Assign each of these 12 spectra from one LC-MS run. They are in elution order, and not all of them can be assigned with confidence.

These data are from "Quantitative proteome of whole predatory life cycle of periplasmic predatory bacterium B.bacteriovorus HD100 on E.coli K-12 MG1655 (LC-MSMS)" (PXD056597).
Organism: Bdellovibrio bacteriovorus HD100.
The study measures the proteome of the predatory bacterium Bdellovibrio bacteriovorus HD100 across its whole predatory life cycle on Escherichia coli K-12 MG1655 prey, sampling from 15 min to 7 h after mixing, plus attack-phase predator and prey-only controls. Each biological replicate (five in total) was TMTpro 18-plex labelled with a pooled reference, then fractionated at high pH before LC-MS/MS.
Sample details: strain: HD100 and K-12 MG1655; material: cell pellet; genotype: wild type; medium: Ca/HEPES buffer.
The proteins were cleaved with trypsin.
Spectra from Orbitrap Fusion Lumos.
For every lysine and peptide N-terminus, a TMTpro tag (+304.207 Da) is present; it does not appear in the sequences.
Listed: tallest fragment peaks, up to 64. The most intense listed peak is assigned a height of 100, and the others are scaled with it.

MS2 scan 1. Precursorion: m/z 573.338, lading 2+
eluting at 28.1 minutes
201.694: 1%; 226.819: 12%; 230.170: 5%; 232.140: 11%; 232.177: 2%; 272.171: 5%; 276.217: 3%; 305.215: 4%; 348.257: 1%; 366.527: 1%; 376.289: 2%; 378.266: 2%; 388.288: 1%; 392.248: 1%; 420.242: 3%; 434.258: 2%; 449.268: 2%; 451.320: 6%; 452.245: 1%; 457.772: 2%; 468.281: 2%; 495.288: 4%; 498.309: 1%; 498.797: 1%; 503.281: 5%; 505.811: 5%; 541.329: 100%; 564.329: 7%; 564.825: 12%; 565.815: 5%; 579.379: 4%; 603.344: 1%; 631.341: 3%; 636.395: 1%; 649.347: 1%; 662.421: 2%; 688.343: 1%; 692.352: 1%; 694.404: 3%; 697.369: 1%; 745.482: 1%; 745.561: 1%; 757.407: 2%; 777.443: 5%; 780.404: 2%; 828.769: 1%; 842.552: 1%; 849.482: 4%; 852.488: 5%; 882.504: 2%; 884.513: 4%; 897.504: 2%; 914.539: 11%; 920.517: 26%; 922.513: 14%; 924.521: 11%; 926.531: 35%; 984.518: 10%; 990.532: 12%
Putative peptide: unidentified

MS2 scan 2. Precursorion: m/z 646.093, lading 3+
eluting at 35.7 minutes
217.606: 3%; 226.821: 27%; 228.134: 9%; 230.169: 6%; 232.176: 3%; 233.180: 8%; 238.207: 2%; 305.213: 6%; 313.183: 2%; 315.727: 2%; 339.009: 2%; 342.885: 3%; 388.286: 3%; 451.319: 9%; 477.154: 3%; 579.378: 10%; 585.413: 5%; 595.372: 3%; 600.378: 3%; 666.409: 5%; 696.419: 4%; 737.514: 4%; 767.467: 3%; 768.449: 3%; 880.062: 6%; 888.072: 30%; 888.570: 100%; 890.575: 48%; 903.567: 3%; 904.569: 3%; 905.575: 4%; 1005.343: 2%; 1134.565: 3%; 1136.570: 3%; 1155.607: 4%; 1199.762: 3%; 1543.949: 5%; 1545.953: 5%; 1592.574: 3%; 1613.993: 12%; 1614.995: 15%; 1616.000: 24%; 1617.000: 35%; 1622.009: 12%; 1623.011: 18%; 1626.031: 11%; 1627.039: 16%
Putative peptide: KTKASGK [tentative, 45%]; or KKATSGK [doubtful, 25%]
More than one sequence is compatible with the scan.
Matched peaks (first sequence):
* 305.213 = tag ion
* 451.319 = y1
* 595.372 = y3
* 600.378 = y6(2+)
* 666.409 = y4
* 737.514 = b1
* 1199.762 = y6

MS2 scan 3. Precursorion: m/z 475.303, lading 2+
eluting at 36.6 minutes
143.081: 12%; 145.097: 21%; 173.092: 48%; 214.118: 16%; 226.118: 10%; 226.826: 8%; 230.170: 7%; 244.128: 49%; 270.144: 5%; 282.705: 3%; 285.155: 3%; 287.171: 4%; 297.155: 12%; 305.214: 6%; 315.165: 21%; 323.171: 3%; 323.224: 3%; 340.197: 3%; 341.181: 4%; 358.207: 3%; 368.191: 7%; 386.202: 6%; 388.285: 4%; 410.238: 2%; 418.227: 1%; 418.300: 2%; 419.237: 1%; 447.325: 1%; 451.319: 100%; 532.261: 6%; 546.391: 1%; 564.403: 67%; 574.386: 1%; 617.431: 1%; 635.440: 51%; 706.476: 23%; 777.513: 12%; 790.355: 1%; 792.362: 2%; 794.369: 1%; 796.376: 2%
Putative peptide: none found

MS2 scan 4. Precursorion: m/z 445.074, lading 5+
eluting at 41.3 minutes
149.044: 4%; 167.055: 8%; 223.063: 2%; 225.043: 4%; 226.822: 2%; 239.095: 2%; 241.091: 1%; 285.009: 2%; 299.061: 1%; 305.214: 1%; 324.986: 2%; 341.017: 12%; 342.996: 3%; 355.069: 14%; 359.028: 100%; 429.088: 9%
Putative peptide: none found

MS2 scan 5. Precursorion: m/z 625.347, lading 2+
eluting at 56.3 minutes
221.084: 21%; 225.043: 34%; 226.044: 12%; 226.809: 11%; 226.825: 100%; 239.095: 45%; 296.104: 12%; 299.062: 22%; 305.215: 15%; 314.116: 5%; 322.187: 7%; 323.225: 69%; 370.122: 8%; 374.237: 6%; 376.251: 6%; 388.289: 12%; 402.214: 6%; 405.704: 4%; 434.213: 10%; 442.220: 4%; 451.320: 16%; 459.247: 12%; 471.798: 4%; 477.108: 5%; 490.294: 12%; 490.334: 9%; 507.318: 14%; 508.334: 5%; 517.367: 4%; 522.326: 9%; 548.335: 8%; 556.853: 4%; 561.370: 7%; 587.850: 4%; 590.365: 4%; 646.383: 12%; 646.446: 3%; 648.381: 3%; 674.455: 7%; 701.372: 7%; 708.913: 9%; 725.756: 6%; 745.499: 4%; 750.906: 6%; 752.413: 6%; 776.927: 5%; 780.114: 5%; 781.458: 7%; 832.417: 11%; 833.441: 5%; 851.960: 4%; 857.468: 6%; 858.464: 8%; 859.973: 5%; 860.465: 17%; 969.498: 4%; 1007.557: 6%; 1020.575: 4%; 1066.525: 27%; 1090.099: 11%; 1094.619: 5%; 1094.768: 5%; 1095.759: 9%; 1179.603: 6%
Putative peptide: no peptide assigned

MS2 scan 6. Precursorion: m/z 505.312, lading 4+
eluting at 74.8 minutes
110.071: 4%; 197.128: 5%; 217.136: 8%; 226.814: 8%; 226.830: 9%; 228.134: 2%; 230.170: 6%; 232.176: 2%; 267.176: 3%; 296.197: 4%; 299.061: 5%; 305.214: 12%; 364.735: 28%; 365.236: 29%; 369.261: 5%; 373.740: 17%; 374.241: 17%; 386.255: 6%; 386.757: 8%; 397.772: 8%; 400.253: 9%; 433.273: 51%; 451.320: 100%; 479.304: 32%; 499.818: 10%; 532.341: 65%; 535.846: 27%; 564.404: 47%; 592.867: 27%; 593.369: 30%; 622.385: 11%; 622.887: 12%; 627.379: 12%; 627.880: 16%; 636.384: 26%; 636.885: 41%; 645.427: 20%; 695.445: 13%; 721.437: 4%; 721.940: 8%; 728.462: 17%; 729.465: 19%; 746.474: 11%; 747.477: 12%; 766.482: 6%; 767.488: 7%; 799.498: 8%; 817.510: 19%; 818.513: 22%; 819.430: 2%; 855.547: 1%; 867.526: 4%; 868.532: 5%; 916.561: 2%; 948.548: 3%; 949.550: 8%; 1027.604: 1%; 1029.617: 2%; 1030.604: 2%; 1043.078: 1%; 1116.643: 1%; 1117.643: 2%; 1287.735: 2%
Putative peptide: no confident match
Seems to contain ions of: QVLTAMIK/3 at m/z 504.65, with y1 451.320, b2 532.341, y2 564.404, b3 645.427, y3 695.445, b4 746.474, y4 766.482, b5 817.510, y5 867.526, b6 948.548

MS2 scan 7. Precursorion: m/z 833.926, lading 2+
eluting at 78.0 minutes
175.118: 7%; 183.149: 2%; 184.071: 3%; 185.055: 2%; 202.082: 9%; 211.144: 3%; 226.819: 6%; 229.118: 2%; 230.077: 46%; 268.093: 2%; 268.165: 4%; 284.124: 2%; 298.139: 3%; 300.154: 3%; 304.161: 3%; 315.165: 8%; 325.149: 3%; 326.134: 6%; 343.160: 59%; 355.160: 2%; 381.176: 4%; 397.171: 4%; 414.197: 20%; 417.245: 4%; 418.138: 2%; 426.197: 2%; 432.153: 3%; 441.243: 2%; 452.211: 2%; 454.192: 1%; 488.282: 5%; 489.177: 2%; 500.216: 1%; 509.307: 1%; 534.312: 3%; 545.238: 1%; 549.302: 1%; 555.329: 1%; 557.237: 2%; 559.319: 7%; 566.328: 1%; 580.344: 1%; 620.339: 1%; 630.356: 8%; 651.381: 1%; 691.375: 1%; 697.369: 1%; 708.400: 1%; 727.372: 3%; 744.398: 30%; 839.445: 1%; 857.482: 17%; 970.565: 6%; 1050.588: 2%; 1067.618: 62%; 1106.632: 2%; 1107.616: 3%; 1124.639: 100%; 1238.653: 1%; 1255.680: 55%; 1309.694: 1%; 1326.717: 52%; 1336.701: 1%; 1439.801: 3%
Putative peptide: unidentified

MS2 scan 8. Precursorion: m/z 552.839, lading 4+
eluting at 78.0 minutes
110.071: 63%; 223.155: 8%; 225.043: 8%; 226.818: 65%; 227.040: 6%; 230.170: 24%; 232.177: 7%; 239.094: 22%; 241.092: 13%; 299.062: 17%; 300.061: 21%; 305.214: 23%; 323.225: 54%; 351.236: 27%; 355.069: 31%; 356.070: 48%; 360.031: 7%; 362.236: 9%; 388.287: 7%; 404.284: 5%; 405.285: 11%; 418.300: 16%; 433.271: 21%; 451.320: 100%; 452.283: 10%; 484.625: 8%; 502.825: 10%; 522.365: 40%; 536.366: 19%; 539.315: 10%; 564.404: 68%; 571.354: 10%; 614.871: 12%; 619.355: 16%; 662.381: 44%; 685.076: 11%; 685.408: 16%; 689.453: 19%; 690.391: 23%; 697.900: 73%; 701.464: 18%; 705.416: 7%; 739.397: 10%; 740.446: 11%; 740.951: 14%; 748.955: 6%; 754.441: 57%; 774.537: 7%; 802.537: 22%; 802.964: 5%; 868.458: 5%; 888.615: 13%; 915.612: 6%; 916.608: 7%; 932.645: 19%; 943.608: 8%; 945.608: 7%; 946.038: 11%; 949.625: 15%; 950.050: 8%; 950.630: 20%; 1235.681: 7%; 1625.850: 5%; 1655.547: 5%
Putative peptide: LPVDGMKTGHIK [leaning, 65%]
Matched peaks:
* 110.071 = Imm-H
* 305.214 = tag ion
* 351.236 = y3(2+)
* 418.300 = b1
* 451.320 = y1
* 564.404 = y2
* 701.464 = y3
* 740.446 = y8(2+)
* 740.951 = y8(2+)+i
* 754.441 = b9(2+)

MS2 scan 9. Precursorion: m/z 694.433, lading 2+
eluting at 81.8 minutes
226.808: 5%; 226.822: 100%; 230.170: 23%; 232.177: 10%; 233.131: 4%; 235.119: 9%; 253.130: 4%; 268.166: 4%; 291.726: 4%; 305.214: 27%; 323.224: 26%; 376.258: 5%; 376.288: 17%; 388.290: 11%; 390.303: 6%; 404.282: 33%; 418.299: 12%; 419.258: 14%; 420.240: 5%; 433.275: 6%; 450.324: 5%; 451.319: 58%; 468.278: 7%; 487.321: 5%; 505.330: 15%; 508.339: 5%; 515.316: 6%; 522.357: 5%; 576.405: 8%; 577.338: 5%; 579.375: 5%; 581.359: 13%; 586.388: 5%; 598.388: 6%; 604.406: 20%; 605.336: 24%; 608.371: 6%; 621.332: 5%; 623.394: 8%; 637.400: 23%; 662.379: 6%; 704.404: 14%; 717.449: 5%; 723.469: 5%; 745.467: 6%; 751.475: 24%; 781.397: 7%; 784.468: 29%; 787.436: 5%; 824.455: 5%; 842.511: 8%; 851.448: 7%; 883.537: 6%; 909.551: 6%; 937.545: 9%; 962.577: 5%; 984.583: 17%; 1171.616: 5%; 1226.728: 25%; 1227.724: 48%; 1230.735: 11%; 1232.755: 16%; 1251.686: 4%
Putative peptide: none found

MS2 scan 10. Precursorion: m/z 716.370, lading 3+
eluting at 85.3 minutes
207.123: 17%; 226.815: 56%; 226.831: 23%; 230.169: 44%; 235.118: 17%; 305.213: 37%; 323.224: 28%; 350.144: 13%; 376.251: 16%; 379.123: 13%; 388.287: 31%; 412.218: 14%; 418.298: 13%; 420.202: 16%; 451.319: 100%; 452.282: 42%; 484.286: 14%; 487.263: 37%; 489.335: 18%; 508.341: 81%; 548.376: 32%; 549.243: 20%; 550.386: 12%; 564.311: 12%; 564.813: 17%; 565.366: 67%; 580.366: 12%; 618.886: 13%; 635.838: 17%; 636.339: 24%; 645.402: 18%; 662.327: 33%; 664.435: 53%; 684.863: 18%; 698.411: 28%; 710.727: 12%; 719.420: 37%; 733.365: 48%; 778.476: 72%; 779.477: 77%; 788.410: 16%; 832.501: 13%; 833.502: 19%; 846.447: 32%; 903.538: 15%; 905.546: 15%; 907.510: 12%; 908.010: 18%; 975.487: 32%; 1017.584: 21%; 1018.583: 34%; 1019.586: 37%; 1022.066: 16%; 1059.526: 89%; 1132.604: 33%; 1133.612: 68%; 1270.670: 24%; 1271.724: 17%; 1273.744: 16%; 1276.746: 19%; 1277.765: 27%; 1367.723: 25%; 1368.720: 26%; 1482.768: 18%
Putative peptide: no reliable match
Seems to contain ions of: FLVNPHDNANFVALLR/3 at m/z 715.40, with b2 565.366, b3 664.435, b4 778.476, y7 832.501, y8 903.538, y9 1017.584, y10 1132.604

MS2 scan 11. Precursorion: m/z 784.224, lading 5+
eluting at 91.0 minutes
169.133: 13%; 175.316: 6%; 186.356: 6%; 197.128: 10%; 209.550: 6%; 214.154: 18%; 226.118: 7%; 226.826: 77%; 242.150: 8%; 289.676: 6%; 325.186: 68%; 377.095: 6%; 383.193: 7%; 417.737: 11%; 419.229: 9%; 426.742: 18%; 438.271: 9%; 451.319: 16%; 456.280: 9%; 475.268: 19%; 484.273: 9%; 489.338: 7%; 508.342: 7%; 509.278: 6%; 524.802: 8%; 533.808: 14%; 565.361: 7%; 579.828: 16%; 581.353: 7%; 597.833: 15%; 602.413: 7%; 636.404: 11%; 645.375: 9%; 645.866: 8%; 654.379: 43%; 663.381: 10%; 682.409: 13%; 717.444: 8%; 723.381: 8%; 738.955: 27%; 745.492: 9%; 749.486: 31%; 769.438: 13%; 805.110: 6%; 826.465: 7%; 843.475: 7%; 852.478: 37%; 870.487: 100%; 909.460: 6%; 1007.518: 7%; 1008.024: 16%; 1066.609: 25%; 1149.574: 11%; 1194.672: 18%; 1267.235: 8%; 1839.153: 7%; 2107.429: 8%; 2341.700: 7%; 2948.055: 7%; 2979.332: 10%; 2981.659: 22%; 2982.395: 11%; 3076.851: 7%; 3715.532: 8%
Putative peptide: unknown

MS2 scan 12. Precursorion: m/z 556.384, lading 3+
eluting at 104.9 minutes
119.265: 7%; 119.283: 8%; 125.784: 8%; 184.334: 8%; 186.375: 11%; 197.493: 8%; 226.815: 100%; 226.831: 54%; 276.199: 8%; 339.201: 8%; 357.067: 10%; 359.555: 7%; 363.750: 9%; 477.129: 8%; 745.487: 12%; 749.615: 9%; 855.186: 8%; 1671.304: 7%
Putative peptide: none found